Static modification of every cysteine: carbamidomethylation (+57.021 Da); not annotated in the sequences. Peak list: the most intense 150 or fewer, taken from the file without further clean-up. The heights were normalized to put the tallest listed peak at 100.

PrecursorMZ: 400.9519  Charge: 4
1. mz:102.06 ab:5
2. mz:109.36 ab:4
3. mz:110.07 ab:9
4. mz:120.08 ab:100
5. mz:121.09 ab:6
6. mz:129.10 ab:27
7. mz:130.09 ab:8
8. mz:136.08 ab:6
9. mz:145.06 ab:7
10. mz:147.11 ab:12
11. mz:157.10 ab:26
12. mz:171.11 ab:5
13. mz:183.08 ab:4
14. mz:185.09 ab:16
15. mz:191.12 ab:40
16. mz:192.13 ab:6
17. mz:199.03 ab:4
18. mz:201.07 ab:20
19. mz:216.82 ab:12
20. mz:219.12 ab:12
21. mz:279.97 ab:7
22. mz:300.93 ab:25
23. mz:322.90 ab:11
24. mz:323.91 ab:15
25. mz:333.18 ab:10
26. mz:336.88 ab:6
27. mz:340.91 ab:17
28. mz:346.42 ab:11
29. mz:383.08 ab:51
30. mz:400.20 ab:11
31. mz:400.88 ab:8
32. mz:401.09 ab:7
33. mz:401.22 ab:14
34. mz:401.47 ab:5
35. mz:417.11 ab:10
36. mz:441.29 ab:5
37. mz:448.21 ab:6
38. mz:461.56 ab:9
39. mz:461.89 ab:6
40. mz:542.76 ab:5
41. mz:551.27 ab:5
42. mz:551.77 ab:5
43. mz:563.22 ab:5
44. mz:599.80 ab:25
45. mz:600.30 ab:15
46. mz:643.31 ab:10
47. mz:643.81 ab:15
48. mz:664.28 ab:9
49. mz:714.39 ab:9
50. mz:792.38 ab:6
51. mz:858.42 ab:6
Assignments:
| m/z | ion |
|---|---|
| 102.06 | Imm-E |
| 110.07 | Imm-H |
| 120.08 | Imm-F |
| 121.09 | Imm-F isotope |
| 129.10 | y1-H2O+ |
| 130.09 | y1-NH3+ |
| 147.11 | y1+ |
| 157.10 | int. PS-CO |
| 185.09 | int. PS |
| 191.12 | a2+ |
| 192.13 | a2+ isotope |
| 219.12 | b2+ |
| 333.18 | y3+ |
| 346.42 | y13++++ |
| 448.21 | y4+ |
| 461.56 | y13+++ |
| 461.89 | y13+++ isotope |
| 542.76 | y10-NH3++ |
| 551.27 | y10++ |
| 599.80 | y11++ |
| 600.30 | y11++ isotope |
| 643.31 | y12++ |
| 643.81 | y12++ isotope |
| 664.28 | y6+ |
| 792.38 | y7+ |
Hits:
- FAPSPTAHKTDDGEK (prob. 0.99)
Molecular formula: C69H105N19O25; Matched intensity: 59%; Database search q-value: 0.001; Protein match: Peptide chain release factor 3 (prfC, A0AAW9K0V8); Position in protein: 274-288; Taxon: Carnobacterium maltaromaticum; Measured neutral mass: 1599.778 Da

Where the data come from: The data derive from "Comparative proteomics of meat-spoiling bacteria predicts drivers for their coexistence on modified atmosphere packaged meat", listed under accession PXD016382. Conditions of this sample: material: bacterial cells; medium: meat simulation medium; time: exponential growth phase. Proteolytic enzyme: trypsin. Which instrument and fragmentation? Q Exactive HF-X and HCD.